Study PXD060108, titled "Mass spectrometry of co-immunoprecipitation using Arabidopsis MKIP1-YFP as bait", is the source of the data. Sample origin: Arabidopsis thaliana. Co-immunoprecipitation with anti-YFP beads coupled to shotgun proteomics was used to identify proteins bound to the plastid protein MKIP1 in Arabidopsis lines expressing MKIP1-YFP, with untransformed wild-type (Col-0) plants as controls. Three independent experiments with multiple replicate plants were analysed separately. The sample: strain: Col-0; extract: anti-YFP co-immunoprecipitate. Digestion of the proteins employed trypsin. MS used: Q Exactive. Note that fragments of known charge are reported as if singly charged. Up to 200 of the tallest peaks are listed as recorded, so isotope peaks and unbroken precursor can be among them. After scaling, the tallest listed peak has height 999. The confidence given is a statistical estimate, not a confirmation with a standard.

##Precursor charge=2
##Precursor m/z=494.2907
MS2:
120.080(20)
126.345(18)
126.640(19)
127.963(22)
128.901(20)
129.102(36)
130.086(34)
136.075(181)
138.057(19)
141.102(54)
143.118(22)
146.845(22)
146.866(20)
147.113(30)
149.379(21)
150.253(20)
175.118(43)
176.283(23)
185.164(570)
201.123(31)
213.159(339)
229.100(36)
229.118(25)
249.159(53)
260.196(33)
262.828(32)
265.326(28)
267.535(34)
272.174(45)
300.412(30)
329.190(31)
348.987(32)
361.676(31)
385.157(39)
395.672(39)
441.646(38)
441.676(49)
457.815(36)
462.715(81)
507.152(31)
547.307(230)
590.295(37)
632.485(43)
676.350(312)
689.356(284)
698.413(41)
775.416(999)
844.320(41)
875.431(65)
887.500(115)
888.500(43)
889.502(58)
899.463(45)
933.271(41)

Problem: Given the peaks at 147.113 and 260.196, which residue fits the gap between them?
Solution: Between the peaks lies a gap of 113.083, matching leucine or isoleucine (L/I), for which the residue mass is 113.084.

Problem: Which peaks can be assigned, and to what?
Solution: y1-H2O at 129.102; y1-NH3 at 130.086; y1 at 147.113; a2 at 185.164; int VE-CO at 201.123; b2 at 213.159; int VE at 229.118; y2 at 260.196; y5 at 547.307; y6 at 676.350; y7 at 775.416

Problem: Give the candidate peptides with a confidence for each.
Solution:
1. VLVEASELK: 0.95

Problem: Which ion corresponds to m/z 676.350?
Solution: The peak at m/z 676.350 is assigned to y6, which represents the last 6 residues (EASELK), charge 1+.

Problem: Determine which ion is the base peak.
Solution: The peak at m/z 775.416 is assigned to y7, which represents the last 7 residues (VEASELK), charge 1+.

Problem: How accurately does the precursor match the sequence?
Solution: By calculation the m/z is 494.2897, which means an error of +2.1 ppm.